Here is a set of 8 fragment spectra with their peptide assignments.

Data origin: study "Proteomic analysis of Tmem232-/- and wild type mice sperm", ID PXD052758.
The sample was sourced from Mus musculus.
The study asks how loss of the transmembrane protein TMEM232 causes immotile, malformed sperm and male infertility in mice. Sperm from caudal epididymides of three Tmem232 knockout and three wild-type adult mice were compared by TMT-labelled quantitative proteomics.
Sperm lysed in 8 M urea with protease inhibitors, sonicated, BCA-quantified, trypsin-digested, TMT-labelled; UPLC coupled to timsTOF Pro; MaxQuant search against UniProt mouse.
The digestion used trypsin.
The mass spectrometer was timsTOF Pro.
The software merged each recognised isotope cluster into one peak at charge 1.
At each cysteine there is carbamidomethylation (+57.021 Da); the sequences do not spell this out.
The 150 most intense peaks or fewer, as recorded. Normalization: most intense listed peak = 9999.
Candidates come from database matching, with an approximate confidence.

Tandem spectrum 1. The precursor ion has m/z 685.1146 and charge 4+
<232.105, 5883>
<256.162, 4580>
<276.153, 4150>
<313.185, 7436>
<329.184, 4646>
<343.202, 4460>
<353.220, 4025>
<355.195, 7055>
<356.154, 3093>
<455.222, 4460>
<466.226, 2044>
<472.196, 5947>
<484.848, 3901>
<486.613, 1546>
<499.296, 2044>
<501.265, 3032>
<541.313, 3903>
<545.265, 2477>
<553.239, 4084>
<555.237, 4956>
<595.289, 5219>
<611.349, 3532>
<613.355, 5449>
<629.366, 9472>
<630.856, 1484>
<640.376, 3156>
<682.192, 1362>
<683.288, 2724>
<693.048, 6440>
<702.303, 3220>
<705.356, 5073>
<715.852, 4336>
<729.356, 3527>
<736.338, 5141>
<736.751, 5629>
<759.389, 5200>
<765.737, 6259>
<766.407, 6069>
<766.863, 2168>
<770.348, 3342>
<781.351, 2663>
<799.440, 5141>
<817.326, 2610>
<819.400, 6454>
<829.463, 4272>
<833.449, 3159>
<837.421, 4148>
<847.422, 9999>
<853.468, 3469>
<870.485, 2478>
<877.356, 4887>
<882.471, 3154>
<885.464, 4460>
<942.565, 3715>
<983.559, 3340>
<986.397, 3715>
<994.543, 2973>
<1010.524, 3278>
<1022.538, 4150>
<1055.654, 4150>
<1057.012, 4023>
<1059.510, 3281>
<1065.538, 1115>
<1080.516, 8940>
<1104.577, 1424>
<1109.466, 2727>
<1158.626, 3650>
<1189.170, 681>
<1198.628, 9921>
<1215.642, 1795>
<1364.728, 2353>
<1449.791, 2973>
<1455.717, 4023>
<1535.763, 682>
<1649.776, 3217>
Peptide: EVITSDELLTHLGNCLLSIKPQEK
How sure: strong
Marked peaks: 276.153: y2 +EK, 501.265: y4 +PQ, 629.366: y5 +K, 829.463: y7 +SI, 942.565: y8 +L, 1055.654: y9 +L, 1104.577: y19(2+), 765.737: y20(3+) +S, 1198.628: y21(2+) +T, 611.349: y5-H2O, 1158.626: b21-H2O(2+)

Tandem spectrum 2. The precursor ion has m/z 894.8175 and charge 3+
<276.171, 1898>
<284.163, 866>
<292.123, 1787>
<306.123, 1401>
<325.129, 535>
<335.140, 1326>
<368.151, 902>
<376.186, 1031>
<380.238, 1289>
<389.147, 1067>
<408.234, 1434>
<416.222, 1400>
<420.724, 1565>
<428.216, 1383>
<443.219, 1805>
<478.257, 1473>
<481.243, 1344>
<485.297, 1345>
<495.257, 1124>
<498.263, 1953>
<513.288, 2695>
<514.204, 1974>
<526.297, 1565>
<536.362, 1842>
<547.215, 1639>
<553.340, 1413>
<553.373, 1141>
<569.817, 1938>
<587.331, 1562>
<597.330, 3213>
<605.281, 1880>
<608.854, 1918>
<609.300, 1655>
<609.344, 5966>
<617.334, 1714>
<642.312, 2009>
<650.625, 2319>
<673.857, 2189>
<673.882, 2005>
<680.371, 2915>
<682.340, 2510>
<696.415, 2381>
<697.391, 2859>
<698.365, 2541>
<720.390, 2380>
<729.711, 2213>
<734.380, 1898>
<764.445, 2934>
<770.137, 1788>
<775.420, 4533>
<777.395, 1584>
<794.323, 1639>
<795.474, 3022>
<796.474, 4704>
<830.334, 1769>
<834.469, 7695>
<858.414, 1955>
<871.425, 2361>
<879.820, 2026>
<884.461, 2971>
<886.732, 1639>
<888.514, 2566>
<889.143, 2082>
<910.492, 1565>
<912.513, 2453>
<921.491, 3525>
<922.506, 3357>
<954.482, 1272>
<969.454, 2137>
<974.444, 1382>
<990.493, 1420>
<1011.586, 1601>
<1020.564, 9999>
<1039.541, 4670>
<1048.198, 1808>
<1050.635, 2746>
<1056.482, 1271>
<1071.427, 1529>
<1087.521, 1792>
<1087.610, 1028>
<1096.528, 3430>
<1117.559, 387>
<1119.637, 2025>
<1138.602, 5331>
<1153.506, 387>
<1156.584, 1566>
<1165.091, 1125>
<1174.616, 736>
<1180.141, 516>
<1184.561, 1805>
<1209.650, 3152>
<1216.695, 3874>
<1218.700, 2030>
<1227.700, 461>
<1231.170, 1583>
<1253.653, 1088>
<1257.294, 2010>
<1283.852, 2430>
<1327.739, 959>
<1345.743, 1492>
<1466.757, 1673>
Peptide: ALVQNAVVDEVAQEPVVSALDFLQK
How sure: very strong
Marked peaks: 834.469: y7, 921.491: y8 +S, 1020.564: y9 +V, 1119.637: y10 +V, 1216.695: y11 +P, 608.854: y11(2+), 1345.743: y12 +E, 526.297: b5, 597.330: b6 +A, 696.415: b7 +V, 795.474: b8 +V, 910.492: b9 +D, 1039.541: b10 +E, 1138.602: b11 +V, 1209.650: b12 +A, 1466.757: b14 +QE, 1327.739: y12-H2O, 889.143: prec-NH3(3+), 376.186: int. LDF, 428.216: int. EVAQ

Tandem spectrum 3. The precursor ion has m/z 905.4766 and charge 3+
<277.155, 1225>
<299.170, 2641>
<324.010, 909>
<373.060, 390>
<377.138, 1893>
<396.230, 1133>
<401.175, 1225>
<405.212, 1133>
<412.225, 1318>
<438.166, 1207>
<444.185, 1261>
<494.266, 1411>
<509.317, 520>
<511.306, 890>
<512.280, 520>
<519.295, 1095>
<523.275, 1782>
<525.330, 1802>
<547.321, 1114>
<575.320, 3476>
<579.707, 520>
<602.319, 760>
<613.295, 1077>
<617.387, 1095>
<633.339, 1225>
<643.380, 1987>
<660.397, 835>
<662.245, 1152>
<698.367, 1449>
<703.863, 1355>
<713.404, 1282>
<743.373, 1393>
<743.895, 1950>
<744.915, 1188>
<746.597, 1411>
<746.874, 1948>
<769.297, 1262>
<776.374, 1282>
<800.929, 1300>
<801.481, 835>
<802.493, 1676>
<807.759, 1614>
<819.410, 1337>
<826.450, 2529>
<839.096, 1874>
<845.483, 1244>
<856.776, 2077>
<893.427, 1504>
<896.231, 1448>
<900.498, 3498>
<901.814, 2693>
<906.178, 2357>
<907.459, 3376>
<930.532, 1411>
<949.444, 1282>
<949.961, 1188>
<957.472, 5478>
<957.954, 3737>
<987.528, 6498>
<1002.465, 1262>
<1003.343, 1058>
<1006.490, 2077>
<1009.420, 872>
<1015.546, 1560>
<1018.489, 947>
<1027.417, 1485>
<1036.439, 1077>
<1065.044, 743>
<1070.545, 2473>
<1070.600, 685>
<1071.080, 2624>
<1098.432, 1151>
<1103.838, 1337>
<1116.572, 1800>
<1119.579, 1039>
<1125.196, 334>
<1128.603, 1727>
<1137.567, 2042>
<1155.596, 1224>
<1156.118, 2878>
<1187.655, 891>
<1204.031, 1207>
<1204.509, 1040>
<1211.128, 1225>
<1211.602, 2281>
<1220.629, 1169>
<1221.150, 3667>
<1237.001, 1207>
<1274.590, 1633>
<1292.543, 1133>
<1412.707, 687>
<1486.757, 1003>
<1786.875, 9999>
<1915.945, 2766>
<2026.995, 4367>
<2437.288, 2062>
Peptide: LYQGLLLQGENPSNSISGPLHYSVK
How sure: strong
Marked peaks: 633.339: y5, 900.498: y8 +GPL, 987.528: y9 +S, 494.266: y9(2+), 1187.655: y11 +SI, 893.427: y17(2+), 957.472: y18(2+) +Q, 2026.995: y19 +L, 1070.545: y20(2+) +L, 1155.596: y22(2+) +GL, 277.155: b2 +LY, 405.212: b3 +Q, 575.320: b5 +GL, 801.481: b7 +LL, 826.450: y7-NH3, 1211.128: y23-NH3(2+), 547.321: a5, 299.170: int. QGL

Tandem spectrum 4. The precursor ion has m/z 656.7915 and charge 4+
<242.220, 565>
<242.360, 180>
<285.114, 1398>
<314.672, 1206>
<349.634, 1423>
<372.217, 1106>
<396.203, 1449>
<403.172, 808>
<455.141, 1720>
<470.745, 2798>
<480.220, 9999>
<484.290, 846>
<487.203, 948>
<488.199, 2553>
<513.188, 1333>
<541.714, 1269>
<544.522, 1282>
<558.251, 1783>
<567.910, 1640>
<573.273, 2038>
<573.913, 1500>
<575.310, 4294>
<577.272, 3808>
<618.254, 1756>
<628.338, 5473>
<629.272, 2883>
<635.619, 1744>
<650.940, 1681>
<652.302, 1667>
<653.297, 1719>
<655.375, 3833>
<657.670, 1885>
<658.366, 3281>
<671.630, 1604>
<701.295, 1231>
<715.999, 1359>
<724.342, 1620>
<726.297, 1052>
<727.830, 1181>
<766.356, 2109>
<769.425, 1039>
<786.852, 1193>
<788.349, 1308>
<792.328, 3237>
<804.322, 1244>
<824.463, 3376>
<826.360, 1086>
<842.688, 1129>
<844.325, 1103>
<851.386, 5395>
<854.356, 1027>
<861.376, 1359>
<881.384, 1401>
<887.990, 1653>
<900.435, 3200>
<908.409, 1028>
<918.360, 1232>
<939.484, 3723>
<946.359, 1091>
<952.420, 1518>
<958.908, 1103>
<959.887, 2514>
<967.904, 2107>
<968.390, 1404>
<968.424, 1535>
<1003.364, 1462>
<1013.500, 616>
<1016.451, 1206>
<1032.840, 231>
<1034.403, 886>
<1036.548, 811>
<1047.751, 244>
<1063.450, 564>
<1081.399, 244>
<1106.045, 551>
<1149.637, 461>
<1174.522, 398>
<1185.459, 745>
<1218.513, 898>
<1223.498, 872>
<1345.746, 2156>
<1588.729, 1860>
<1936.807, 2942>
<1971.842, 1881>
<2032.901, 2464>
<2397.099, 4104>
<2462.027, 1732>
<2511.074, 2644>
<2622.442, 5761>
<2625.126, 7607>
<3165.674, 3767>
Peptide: LHDNPLTDENKEHEADTANMSDK
How sure: strong
Marked peaks: 766.356: y7, 881.384: y8 +D, 952.420: y9 +A, 1218.513: y11 +HE, 967.904: y17(2+), 2511.074: y22, 480.220: b4, 577.272: b5 +P, 396.203: b7(2+) +LT, 558.251: b14(3+), 788.349: b21(3+), 1063.450: y10-H2O, 958.908: y17-H2O(2+), 652.302: prec-H2O(4+)

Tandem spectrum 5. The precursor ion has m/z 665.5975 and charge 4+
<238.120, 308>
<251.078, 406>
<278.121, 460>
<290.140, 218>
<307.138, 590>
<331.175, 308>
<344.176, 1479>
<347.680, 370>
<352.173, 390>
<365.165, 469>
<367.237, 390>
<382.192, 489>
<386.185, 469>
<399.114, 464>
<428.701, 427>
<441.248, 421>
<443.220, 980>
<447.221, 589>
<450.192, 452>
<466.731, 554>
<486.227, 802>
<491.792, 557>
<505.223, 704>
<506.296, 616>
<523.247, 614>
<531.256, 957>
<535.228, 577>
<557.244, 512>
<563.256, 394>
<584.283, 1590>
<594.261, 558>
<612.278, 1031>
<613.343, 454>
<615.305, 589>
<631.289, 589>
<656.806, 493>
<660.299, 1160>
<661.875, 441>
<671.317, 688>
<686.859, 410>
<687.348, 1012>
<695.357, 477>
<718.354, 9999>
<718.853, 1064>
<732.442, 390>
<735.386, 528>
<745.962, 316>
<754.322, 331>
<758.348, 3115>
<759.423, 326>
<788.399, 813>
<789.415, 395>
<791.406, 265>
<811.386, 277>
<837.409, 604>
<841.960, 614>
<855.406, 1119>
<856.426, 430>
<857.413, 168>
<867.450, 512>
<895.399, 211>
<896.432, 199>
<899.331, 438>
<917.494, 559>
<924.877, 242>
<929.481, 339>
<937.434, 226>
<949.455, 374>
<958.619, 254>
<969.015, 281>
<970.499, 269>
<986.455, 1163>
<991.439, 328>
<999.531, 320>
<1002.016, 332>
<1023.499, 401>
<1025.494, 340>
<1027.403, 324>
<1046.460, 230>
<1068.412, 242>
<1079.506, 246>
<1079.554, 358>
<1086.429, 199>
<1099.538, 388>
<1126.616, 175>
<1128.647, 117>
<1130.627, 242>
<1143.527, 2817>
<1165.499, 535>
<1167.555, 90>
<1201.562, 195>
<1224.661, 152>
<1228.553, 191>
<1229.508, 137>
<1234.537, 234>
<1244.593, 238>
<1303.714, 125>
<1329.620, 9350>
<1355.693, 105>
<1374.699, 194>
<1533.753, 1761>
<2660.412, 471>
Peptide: KECIKEPIKPPPVPCKPTHM[Oxidation]EK
How sure: strong
Marked peaks: 758.348: y6, 1046.460: y8 +CK, 1143.527: y9 +P, 447.221: y11(3+) +PV, 1533.753: y13 +PP, 531.256: b4, 788.399: b6 +KE, 443.220: b7(2+) +P, 1126.616: b9 +IK, 506.296: b13(3+), 563.256: y9-H2O(2+), 386.185: b6-NH3(2+), 867.450: b7-H2O, 1303.714: b11-NH3

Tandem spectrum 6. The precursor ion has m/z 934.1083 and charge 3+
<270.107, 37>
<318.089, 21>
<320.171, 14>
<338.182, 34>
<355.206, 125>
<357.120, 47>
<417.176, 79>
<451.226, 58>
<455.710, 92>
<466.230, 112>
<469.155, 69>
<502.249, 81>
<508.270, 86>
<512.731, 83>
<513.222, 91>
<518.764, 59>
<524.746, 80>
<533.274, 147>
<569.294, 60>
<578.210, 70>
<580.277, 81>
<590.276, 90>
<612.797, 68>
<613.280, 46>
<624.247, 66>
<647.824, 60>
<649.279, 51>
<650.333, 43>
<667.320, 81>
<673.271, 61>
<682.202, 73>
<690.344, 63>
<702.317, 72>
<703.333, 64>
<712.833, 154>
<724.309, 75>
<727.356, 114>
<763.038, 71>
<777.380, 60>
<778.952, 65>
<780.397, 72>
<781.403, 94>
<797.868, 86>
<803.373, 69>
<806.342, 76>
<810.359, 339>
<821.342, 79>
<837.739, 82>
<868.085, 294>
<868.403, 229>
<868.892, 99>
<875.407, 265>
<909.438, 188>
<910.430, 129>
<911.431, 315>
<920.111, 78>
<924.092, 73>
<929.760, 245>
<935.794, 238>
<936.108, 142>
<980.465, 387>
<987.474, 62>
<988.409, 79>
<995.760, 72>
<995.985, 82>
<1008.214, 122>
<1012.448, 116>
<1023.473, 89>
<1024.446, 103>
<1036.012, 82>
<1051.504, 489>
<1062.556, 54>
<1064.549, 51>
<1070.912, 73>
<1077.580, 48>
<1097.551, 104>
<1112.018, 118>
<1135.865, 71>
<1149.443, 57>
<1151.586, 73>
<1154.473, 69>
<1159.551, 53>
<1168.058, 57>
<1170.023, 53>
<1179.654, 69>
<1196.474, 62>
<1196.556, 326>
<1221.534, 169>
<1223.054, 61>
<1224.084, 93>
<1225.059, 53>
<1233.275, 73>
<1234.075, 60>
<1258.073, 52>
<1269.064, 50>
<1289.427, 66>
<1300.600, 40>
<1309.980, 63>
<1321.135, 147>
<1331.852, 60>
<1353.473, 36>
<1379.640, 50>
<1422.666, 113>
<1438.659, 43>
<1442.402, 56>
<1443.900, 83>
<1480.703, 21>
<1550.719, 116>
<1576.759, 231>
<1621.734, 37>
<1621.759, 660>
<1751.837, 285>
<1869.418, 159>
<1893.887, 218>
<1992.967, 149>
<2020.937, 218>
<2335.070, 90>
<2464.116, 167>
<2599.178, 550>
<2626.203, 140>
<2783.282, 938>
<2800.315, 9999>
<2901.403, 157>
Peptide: TVHQNSIFHCPTQAQAAVAQCFER
How sure: strong
Marked peaks: 451.226: y3 +FER, 810.359: y6 +AQC, 980.465: y8 +AV, 1051.504: y9 +A, 1576.759: y14, 868.892: y15(2+) +C, 2020.937: y17 +FH, 2335.070: y20 +NSI, 1300.600: y22(2+) +HQ, 338.182: b3 +TVH, 667.320: b6 +QNS, 780.397: b7 +I, 1422.666: b12, 1550.719: b13 +Q, 1621.759: b14 +A, 875.407: b15(2+) +Q, 995.985: b18(2+) +AAV, 2626.203: b23, 1223.054: y21-H2O(2+), 320.171: b3-H2O, 987.474: b18-NH3(2+), 2800.315: prec

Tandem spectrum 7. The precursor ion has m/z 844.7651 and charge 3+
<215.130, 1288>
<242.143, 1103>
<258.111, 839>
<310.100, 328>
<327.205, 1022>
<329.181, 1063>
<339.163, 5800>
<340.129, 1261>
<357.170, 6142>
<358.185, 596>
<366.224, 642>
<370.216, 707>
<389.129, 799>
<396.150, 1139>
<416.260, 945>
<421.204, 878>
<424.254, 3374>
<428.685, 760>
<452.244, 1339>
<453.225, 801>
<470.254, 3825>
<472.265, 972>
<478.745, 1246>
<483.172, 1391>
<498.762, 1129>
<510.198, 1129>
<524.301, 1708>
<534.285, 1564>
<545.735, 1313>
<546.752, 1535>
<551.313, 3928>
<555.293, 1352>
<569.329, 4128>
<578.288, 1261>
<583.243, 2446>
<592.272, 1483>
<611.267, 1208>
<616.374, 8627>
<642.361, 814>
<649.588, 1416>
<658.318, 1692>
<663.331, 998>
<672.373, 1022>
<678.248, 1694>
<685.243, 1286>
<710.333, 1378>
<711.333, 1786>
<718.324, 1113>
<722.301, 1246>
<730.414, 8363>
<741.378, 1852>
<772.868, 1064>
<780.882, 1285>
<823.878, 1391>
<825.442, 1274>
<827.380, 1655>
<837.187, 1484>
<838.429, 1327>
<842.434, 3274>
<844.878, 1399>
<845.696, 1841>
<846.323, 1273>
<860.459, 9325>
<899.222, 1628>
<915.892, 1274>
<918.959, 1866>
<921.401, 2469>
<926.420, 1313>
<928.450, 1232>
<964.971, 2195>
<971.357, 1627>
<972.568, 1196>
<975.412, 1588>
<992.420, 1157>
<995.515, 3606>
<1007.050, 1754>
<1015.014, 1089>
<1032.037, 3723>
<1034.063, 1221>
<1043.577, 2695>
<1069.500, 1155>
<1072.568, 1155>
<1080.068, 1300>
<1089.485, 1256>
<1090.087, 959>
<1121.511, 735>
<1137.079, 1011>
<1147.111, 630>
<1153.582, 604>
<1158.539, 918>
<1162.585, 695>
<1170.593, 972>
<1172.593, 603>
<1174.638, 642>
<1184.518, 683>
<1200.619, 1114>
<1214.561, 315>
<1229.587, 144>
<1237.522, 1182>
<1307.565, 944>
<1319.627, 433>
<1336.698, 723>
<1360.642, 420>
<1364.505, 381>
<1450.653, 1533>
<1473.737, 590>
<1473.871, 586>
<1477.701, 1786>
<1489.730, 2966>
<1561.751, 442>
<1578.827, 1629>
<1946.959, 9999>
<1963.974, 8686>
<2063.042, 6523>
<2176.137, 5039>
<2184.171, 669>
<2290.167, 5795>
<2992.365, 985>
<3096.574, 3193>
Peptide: ELNLVQEENKYEAIENTVLQR
How sure: very strong
Marked peaks: 416.260: y3 +LQR, 616.374: y5 +TV, 730.414: y6 +N, 1043.577: y9 +AIE, 1963.974: y16, 2063.042: y17 +V, 1032.037: y17(2+), 2176.137: y18 +L, 2290.167: y19 +N, 357.170: b3 +ELN, 470.254: b4 +L, 569.329: b5 +V, 1069.500: b9, 1489.730: b12 +KYE, 780.882: b13(2+) +A, 842.434: y7-NH3, 1946.959: y16-NH3, 1080.068: y18-NH3(2+), 1137.079: y19-NH3(2+), 339.163: b3-H2O, 452.244: b4-H2O, 551.313: b5-H2O, 1170.593: b20-H2O(2+), 329.181: a3, 327.205: int. NLV, 421.204: int. KYE

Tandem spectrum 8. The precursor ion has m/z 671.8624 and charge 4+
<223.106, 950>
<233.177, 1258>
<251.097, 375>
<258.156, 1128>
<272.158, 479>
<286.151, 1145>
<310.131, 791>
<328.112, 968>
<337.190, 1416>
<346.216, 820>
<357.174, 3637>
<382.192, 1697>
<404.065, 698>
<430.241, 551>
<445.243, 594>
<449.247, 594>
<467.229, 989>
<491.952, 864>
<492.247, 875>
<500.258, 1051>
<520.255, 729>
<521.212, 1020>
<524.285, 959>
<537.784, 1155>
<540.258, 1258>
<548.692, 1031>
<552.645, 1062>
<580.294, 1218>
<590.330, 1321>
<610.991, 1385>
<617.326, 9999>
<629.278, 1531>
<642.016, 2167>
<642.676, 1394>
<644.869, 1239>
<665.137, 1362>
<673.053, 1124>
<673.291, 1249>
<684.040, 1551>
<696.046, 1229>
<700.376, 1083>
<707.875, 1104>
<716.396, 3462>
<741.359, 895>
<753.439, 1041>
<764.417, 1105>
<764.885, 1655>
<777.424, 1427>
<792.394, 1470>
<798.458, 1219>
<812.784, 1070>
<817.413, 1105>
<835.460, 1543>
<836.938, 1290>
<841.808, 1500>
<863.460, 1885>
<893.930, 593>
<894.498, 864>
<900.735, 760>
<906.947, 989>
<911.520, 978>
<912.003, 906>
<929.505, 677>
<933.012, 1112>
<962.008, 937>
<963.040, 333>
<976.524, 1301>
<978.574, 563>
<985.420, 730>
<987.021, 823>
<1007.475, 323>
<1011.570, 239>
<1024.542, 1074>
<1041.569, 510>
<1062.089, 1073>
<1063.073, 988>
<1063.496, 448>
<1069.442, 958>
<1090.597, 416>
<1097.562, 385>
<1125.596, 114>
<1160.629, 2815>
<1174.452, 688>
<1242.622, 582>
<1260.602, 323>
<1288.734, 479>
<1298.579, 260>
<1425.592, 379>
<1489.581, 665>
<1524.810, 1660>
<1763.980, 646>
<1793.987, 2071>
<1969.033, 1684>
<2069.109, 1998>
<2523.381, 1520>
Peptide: YSALMHLLTTHQKPSIFVGPTGTGK
How sure: strong
Marked peaks: 617.326: y7, 716.396: y8 +V, 863.460: y9 +F, 1160.629: y12 +PSI, 1288.734: y13 +K, 644.869: y13(2+), 430.241: y13(3+), 777.424: y15(2+) +HQ, 1125.596: y21(2+), 929.505: b8, 1524.810: b13, 1969.033: b17, 1063.073: b19(2+) +VG, 445.243: y5-H2O, 700.376: y14-NH3(2+), 976.524: b17-NH3(2+), 223.106: a2, 272.158: int. SAL, 357.174: int. PTGT, 382.192: int. LMH